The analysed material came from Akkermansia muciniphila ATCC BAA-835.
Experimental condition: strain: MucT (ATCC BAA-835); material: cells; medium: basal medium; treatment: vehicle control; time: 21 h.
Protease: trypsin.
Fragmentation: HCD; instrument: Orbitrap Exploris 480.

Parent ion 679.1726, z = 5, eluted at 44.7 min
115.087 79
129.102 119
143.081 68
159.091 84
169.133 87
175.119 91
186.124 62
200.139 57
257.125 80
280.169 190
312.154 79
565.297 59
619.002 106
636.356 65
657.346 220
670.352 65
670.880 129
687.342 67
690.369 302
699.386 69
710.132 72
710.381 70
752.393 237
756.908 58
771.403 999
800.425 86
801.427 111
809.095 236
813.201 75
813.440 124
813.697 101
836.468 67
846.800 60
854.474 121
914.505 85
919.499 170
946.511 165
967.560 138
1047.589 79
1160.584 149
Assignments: 115.087: a2; 143.081: b2; 159.091: imm W; 175.119: y1; 186.124: internal GK; 257.125: b3; 280.169: y4^2; 619.002: y16^3; 657.346: y17^3; 690.369: y18^3; 699.386: y12^2; 752.393: y19^3; 756.908: y13^2; 771.403: y20^3; 809.095: y21^3; 836.468: b9-18; 846.800: y22^3; 854.474: b9; 946.511: y25^3; 967.560: b10; 1047.589: y8
Leading candidate: AANIGKPTTLIGWVDSVRDHGGVIFIDLRDR (0.99)
Elemental formula: C151H243N45O44
Calculated mass: 3390.8161 Da
Share of listed intensity explained: 67%
Bond coverage: 15 of 30
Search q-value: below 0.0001
From protein: Aspartate--tRNA(Asp/Asn) ligase (aspS, B2UKU7)
Position in protein: 14-44
Species: Akkermansia muciniphila
Observed mass: 3390.827 Da